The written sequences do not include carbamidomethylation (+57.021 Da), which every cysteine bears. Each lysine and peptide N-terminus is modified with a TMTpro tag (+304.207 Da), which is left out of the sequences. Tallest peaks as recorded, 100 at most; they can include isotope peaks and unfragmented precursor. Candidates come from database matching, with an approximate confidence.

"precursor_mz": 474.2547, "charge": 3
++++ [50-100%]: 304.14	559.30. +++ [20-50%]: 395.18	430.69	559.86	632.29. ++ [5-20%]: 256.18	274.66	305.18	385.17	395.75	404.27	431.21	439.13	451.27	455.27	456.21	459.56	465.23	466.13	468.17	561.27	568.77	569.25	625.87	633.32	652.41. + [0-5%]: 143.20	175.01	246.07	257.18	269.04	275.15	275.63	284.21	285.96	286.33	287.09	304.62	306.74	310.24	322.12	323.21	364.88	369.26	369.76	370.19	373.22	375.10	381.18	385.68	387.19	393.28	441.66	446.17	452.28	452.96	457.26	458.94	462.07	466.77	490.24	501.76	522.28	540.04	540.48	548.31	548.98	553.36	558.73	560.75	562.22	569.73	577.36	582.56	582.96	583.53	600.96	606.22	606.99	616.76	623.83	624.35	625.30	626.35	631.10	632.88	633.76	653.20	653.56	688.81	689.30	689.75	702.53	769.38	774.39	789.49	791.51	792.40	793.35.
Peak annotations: {"559.30": "b(8) 2+", "304.14": "y(2)", "395.18": "b(4) 2+", "632.29": "y(6)", "430.69": "b(5) 2+", "652.41": "b(3)", "561.27": "y(5)", "468.17": "p-H2O 3+", "385.17": "y(7) 2+", "623.83": "b(9) 2+", "562.22": "y(5) 13C", "553.36": "b(2)", "490.24": "y(4)", "175.01": "y(1)", "769.38": "y(7)"}
What it could be:
1. TFVHAAADER - confident, 99%
Modified residues: only the fixed ones
Elemental formula: C56[13C]7H98N16[15N]2O19
Calculated mass: 1419.7431 Da
Mass error: -0.6 ppm
Explained intensity: 49%
Cleavages seen: 7 of 9
Measured neutral mass: 1419.742 Da
Order not shown by the fragments: T1-F2, A7-D8

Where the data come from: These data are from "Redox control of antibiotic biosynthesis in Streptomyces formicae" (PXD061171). The biological material was derived from Streptomyces formicae. Sample details: material: whole-cell biomass; medium: SFM agar; time: 5 days growth. Protein cleavage by trypsin. Fragmentation: CID; instrument: Orbitrap Eclipse. Fragment m/z values are accurate only to about 0.5.